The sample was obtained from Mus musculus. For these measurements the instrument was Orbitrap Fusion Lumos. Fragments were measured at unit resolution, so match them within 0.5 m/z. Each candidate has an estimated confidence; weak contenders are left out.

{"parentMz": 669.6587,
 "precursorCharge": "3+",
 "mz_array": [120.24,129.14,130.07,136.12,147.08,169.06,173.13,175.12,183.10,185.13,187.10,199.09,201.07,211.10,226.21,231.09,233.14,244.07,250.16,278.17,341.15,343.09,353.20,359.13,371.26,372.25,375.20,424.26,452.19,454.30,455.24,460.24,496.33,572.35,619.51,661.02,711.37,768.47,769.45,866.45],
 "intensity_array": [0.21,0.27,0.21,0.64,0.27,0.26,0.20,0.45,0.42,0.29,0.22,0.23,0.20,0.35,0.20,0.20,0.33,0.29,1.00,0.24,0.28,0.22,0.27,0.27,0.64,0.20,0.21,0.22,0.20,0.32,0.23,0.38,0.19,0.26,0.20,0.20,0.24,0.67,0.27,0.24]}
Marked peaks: no ion series assigned
Candidates: none found
Measured neutral mass: 2005.954 Da